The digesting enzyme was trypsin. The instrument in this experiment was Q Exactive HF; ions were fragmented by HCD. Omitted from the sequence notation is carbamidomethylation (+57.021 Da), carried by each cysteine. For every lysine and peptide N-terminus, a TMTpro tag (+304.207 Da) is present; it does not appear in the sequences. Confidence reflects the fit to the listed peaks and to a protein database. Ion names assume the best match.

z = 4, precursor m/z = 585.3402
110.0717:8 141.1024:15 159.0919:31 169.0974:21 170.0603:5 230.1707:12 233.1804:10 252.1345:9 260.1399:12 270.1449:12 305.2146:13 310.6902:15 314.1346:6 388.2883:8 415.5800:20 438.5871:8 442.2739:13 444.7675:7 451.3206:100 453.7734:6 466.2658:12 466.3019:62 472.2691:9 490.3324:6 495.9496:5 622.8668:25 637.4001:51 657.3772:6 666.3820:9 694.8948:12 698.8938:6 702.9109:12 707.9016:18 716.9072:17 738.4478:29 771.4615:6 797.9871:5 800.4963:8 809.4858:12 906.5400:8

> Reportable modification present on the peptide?
No, none.

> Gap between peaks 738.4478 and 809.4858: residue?
The peaks are 71.0380 apart, matching alanine (A) with residue mass 71.0371.

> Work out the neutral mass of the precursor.
Take the m/z, subtract 1.00728, multiply what remains by 4, and you get 2337.332 Da.

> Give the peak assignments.
451.3206 y1, 466.3019 b3^2+, 637.4001 y2, 159.0919 Imm-W, 738.4478 y3, 622.8668 b6^2+, 169.0974 internal PA, 415.5800 b6^3+, 707.9016 b8-18^2+, 716.9072 b8^2+, 310.6902 y2-17^2+, 141.1024 internal PA-28, 305.2146 cleaved tag, 442.2739 b1, 270.1449 internal TPA, 809.4858 y4, 666.3820 b7^2+, 252.1345 internal TPA-18, 906.5400 y5, 110.0717 Imm-H, 444.7675 y5-18^2+, 314.1346 internal PTD, 490.3324 internal GK, 453.7734 y5^2+, 657.3772 b7-18^2+

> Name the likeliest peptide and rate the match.
HGKPTDSTPATWK (0.99)

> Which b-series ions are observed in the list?
b1, b3, b6, b7 and b8.

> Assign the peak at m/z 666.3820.
That's b7^2+ at m/z 666.3820, in other words the first 7 residues (HGKPTDS), charge 2+.

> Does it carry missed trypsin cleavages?
None present.